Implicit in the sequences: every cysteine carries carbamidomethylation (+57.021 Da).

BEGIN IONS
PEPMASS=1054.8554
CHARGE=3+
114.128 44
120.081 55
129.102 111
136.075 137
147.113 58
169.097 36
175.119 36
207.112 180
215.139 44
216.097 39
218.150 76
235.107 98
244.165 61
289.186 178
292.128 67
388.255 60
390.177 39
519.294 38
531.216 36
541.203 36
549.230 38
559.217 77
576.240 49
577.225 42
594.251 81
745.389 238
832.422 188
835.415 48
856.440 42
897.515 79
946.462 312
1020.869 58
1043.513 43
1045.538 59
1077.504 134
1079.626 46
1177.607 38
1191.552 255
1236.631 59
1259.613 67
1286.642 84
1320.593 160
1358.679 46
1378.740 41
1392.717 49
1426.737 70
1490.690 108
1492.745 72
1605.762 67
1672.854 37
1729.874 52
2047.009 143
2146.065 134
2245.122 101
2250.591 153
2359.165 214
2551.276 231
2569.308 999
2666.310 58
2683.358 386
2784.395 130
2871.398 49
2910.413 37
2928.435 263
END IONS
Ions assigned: 147.11 -> y1 +K | 218.15 -> y2 +A | 289.19 -> y3 +A | 388.26 -> y4 +V | 519.29 -> y5 +M | 745.39 -> y7 +PE | 832.42 -> y8 +S | 946.46 -> y9 +N | 1077.50 -> y10 +M | 1191.55 -> y11 +N | 1320.59 -> y12 +E | 1490.69 -> y14 +GL | 2047.01 -> y19 | 2146.07 -> y20 +V | 2245.12 -> y21 +V | 2359.17 -> y22 +N | 1236.63 -> y23²⁺ +I | 2569.31 -> y24 +P | 2683.36 -> y25 +N | 2784.40 -> y26 +T | 2871.40 -> y27 +S | 2928.44 -> y28 +G | 235.11 -> b2 +AY | 292.13 -> b3 +G | 594.25 -> b6 +STN | 1672.85 -> b16 | 1729.87 -> b17 +G | 129.10 -> y1-H2O | 2551.28 -> y24-H2O | 2666.31 -> y25-NH3 | 2910.41 -> y28-H2O | 576.24 -> b6-H2O | 577.23 -> b6-NH3 | 1426.74 -> b14-H2O | 856.44 -> b17-H2O²⁺ | 207.11 -> a2 | 215.14 -> internal TI | 216.10 -> internal TN | 136.08 -> imm(Y)
Best hit: AYGSTNPINVVRATIDGLENMNSPEMVAAK
Match confidence: 99%
Close rivals: none found
Modifications: none
Formula: C134H220N38O46S2
Error: -1.3 ppm
Explained intensity: 80%
Bonds covered: 23 of 29
Protein match: Small ribosomal subunit protein uS5 (rpsE, P0A7W3)
Taxon: Escherichia coli
Measured neutral mass: 3161.544 Da

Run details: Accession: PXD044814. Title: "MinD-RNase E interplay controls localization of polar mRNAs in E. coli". This sample is of Escherichia coli origin. Experimental condition: strain: chi1488 (minicell-producing); material: minicells (cell poles); extract: anti-GFP pull-down of MS2-GFP-bound RNA, on-bead tryptic digest. Protein cleavage by trypsin. The instrument used was Q Exactive Plus. Peaks come from MaxQuant's processed lists, in which most multiply charged fragments are given as 1+.